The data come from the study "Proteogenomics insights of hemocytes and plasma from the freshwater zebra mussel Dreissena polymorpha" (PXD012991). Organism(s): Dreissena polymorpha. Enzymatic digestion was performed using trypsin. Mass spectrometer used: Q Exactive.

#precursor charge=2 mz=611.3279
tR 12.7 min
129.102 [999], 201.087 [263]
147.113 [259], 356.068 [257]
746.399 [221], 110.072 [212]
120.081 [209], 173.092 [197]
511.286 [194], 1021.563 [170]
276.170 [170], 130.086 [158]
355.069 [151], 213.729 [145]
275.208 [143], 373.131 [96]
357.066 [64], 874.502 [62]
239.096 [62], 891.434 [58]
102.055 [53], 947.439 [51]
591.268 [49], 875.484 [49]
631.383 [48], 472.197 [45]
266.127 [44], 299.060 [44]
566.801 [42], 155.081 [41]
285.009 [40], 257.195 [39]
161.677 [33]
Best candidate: AEFKDEQVKK (prob. 0.99)
Mods: none | Chemical formula: C54H88N14O18 | Calculated monoisotopic mass: 1220.6401 Da | Error: +0.9 ppm | Bonds covered: 6 of 9 | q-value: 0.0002 | Observed mass: 1220.641 Da
Identified fragments:
ion	m/z
E immonium	102.055
F immonium	120.081
y1-H2O	129.102
y1-NH3	130.086
y1	147.113
a2	173.092
b2	201.087
y2-H2O	257.195
y2	275.208
int(FK)	276.170
y8++	511.286
y9-H2O++	566.801
b5	591.268
y5	631.383
y6	746.399
y7	874.502
b8	947.439
y8	1021.563